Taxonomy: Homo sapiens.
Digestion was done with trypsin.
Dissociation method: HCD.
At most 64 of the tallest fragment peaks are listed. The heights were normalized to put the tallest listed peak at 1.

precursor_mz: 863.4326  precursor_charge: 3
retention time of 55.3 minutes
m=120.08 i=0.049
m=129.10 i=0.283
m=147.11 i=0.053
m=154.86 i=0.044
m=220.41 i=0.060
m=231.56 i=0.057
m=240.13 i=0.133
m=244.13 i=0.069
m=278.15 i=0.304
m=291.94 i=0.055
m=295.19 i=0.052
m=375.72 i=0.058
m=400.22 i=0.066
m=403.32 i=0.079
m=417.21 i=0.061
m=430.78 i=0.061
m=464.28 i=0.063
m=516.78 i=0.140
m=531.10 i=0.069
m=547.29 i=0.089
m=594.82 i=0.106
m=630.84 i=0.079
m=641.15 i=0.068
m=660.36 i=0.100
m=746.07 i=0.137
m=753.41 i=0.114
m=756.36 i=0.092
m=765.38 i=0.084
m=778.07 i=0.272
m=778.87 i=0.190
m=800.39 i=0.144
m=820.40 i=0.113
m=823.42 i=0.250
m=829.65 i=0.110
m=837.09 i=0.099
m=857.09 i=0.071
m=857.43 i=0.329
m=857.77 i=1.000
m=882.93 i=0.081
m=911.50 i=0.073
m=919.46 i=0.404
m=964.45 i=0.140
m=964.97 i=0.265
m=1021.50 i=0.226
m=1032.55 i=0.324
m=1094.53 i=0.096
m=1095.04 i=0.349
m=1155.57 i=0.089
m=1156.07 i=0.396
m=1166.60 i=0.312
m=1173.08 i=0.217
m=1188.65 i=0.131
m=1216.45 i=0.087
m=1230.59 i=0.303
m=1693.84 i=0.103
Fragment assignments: 147.11 y1; 278.15 y2; 820.40 y7; 919.46 y8; 1032.55 y9; 516.78 y9²⁺; 1188.65 y11; 594.82 y11²⁺; 964.97 y17²⁺; 1021.50 y18²⁺; 1095.04 y19²⁺; 1173.08 y21²⁺; 1230.59 y22²⁺; 244.13 b2; 400.22 b4; 547.29 b5; 660.36 b6; 823.42 b7; 778.87 b14²⁺; 1156.07 b21²⁺; 129.10 y1-H2O; 857.43 prec-H2O³⁺; 857.77 prec-NH3³⁺; 120.08 imm(F)
Candidate: KDGVFLYFEDN[Deamidated]AGVIVNNKGEMK
Confidence: 0.55
Competing matches: KDGVFLYFEDNAGVIVNNKGEMK picked at isotope +1 (0.35)
Deamidation and a 13C precursor both add about 1 Da.
Species: Homo sapiens